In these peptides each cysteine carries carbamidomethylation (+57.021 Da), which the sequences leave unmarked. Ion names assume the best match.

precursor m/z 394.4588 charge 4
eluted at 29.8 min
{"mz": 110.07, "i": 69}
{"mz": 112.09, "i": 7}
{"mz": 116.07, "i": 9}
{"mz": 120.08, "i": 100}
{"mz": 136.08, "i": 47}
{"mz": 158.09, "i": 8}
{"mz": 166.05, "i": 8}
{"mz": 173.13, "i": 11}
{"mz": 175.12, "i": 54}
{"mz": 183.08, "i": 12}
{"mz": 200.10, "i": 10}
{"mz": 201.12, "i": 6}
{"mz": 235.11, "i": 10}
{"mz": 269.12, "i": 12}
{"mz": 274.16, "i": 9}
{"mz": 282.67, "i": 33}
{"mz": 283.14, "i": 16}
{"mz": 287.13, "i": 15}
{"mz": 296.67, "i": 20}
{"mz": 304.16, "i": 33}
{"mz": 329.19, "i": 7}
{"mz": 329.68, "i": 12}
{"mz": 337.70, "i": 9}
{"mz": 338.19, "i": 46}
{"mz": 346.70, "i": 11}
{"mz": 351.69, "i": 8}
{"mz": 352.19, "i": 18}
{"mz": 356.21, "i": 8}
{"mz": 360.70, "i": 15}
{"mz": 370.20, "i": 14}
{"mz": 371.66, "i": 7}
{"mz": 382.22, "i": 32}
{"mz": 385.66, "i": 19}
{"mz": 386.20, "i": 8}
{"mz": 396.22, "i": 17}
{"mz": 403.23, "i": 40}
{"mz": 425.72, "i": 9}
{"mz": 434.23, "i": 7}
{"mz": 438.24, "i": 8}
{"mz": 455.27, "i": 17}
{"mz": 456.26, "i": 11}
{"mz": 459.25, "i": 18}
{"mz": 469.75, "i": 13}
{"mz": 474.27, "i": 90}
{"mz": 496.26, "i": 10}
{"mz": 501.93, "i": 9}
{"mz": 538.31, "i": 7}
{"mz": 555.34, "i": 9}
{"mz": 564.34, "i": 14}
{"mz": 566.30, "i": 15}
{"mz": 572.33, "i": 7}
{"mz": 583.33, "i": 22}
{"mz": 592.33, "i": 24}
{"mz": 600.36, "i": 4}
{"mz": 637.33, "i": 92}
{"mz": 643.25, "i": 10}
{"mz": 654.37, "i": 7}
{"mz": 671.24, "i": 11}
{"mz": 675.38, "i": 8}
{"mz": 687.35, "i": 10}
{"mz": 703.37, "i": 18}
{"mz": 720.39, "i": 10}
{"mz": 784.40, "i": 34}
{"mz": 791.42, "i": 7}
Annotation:
- immonium F, 120.08
- y5, 637.33
- y4, 474.27
- immonium H, 110.07
- y1, 175.12
- immonium Y, 136.08
- y3, 403.23
- y6, 784.40
- y2, 304.16
- y11+++, 459.25
- b7++, 396.22
- internal QLRG, 455.27
- y2-NH3, 287.13
- b8++, 469.75
- b2-NH3, 183.08
- y4-H2O, 456.26
- internal YA, 235.11
- b2, 200.10
- y12+++, 501.93
- y3-NH3, 386.20
- y1-NH3, 158.09
- b6, 654.37
- b7, 791.42
- immonium R-NH3, 112.09
ID: AQLRGQHFYAVER
Match confidence: 99%
Modified residues: none | Calculated monoisotopic mass: 1573.8114 Da | Precursor error: -3.3 ppm | Intensity explained: 58% | Bond coverage: 9 of 12 | Taxon: Homo sapiens

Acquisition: Source organism: Homo sapiens. Digestion was done with trypsin. The data were collected using HCD fragmentation.